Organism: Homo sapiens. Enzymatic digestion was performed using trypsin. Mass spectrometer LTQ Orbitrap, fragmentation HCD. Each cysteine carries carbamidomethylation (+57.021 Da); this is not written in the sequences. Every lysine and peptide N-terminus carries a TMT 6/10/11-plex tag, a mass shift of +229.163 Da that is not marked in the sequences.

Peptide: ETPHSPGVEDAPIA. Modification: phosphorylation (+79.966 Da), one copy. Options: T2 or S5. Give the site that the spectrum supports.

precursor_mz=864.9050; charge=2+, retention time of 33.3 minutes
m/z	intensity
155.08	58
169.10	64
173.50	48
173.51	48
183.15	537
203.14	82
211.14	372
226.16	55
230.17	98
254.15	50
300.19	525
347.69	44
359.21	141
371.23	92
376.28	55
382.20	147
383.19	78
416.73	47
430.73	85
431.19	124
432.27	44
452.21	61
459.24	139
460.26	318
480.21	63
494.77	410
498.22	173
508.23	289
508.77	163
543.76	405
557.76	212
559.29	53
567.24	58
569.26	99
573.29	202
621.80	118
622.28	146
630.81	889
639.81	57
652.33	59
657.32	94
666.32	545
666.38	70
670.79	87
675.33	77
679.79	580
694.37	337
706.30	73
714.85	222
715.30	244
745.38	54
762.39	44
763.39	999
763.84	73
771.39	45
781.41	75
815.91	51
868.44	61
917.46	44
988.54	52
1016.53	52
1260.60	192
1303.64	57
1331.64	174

The site turns out to be S5: ETPHS(ph)PGVEDAPIA. ion(s): b_2 at 460.26 and b_4 at 694.37 | fits: S5 | does not fit: T2.

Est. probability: 99%
Fragment matches: [(203.14, "y_2"), (300.19, "y_3"), (371.23, "y_4"), (771.39, "y_8"), (868.44, "y_9"), (359.21, "b_1"), (460.26, "b_2"), (694.37, "b_4"), (508.23, "b_7^2"), (557.76, "b_8^2"), (622.28, "b_9^2"), (679.79, "b_10^2"), (763.84, "b_12^2"), (763.39, "b_5-98"), (917.46, "b_7-98"), (459.24, "b_7-98^2"), (1016.53, "b_8-98"), (508.77, "b_8-98^2"), (573.29, "b_9-98^2"), (1260.60, "b_10-98"), (630.81, "b_10-98^2"), (670.79, "b_10-18^2"), (1331.64, "b_11-98"), (666.32, "b_11-98^2"), (706.30, "b_11-18^2"), (714.85, "b_12-98^2"), (432.27, "a_2"), (666.38, "a_4"), (815.91, "precursor-98^2"), (155.08, "internal PG"), (169.10, "internal AP"), (183.15, "internal PI-28"), (211.14, "internal PI"), (254.15, "internal PGV"), (383.19, "internal PGVE"), (498.22, "internal PGVED"), (569.26, "internal PGVEDA"), (230.17, "whole tag")]